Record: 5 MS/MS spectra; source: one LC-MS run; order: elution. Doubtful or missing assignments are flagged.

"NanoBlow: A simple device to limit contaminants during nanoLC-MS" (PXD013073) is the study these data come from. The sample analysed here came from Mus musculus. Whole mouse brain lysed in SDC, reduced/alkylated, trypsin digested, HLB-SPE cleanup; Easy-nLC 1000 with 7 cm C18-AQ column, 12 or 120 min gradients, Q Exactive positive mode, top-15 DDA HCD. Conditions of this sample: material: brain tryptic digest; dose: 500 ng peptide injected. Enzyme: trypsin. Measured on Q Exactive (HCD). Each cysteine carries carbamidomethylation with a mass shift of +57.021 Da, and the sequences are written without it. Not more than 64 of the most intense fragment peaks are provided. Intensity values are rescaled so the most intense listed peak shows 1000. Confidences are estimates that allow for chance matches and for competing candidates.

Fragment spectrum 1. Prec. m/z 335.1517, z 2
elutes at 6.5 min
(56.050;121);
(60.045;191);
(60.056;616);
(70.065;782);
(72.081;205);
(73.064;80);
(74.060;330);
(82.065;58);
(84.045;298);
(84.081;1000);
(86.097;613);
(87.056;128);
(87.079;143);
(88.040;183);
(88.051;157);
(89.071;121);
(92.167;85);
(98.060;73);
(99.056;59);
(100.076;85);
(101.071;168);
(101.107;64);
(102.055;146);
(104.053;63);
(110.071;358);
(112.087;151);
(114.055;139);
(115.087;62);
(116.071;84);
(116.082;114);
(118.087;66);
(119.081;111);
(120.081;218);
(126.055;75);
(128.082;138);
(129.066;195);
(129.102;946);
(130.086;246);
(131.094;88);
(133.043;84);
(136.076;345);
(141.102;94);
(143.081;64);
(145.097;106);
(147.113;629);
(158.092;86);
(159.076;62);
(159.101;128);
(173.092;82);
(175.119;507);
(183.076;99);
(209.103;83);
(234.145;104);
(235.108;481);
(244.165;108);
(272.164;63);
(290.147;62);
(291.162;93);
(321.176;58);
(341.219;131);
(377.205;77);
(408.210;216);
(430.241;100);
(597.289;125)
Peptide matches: unidentified
Measured neutral mass: 668.289 Da

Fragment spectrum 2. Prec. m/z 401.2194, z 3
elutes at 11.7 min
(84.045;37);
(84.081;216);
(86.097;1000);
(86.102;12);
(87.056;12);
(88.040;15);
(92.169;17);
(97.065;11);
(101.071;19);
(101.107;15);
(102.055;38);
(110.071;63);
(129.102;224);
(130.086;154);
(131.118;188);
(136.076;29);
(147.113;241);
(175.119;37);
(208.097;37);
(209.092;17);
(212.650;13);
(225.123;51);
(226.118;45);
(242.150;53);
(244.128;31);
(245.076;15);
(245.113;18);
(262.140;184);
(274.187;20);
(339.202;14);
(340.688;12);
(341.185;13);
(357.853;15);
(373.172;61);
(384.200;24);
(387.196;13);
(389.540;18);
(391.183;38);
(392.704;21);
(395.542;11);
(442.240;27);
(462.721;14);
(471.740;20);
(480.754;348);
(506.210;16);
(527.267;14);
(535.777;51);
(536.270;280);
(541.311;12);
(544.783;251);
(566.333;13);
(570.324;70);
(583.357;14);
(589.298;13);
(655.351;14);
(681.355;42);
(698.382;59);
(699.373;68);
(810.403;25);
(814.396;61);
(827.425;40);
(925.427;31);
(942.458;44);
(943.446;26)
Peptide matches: unassigned
Measured neutral mass: 1200.636 Da

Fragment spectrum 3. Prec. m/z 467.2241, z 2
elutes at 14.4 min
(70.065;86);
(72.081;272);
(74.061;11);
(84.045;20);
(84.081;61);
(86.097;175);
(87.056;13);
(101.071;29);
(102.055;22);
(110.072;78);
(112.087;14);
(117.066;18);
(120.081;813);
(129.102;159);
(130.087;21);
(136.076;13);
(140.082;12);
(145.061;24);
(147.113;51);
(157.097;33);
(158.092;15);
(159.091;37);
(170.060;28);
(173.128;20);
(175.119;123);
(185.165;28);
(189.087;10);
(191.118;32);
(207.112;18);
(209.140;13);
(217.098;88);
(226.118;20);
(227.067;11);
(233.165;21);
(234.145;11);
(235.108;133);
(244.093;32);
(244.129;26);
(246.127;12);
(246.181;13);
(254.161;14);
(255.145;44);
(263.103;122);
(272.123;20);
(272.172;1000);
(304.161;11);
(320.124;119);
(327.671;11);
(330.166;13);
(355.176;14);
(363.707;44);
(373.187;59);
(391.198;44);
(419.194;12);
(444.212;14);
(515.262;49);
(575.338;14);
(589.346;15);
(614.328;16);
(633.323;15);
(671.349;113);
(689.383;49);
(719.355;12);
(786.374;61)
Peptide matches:
1) FDGVQDPR (confidence 90%)
Intensity explained: 74%; Cleavages seen: 6 of 7; Protein match: Membrane-associated progesterone receptor component 1 (Pgrmc1, O55022); Species: Mus musculus; Measured neutral mass: 932.434 Da
Identified fragments:
272.172 → y2
120.081 → immonium F
72.081 → immonium V
129.102 → internal-GV-CO
235.108 → a2
175.119 → y1
263.103 → b2
320.124 → b3
671.349 → y6
70.065 → immonium P
786.374 → y7
515.262 → y4
255.145 → y2-NH3
391.198 → a4
157.097 → internal-GV
244.093 → internal-QD
101.071 → immonium Q
84.045 → immonium Q-NH3
272.123 → internal-DGV
614.328 → y5
158.092 → y1-NH3
112.087 → immonium R-NH3
254.161 → y2-H2O
419.194 → b4

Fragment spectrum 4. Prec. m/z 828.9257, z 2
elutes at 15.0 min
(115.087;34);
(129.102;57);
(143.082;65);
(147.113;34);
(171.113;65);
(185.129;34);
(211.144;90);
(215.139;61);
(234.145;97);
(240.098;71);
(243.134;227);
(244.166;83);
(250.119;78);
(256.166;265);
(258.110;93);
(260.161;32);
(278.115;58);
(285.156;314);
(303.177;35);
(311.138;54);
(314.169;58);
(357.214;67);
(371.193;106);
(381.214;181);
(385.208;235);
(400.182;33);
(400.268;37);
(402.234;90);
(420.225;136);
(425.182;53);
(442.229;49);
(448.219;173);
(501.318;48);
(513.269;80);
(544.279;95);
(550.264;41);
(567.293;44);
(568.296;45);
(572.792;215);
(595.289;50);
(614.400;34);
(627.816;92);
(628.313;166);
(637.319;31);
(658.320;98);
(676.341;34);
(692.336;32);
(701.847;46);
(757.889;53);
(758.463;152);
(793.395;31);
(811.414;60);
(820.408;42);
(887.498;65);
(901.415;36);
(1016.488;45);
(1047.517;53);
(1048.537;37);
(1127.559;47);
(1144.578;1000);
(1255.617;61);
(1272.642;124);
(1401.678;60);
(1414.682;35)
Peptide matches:
1) AALEQPCEGSLTRPK (confidence 99%)
Intensity explained: 64%; Cleavages seen: 13 of 14; Protein match: Complexin-2 (Cplx2, P84086); Species: Mus musculus; Measured neutral mass: 1655.837 Da
Identified fragments:
1144.578 → y10
256.166 → b3
385.208 → b4
243.134 → internal-LE
572.792 → y10++
628.313 → y11-NH3++
758.463 → y7
1272.642 → y11
371.193 → internal-LEQ
258.110 → internal-EQ
627.816 → y11-H2O++
244.166 → y2
513.269 → b5
240.098 → internal-EQ-H2O
357.214 → a4
887.498 → y8
143.082 → b2
1255.617 → y11-NH3
215.139 → internal-LT
1401.678 → y12
314.169 → internal-ALE
129.102 → y1-H2O
1047.517 → y9
757.889 → y13++
442.229 → internal-ALEQ
501.318 → y4
1127.559 → y10-NH3
820.408 → precursor-NH3++
400.268 → y3
115.087 → a2
185.129 → internal-AL
614.400 → y5
147.113 → y1
692.336 → y12-H2O++
793.395 → y14++

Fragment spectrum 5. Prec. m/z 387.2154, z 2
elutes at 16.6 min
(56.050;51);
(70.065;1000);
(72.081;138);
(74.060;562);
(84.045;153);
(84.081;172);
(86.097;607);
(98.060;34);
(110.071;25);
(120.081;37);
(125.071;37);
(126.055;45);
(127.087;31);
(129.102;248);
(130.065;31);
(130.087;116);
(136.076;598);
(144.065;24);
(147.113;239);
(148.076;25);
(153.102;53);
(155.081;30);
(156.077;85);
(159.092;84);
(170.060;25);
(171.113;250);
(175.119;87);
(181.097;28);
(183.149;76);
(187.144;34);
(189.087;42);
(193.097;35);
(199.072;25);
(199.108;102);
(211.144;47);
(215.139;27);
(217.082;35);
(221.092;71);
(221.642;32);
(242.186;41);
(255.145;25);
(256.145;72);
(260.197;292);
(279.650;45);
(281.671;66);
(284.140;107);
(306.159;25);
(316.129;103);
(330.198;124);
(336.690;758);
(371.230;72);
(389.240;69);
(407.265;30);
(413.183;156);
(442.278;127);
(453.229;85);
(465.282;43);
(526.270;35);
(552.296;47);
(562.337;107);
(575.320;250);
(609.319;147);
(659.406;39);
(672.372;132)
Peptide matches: unassigned
Measured neutral mass: 772.416 Da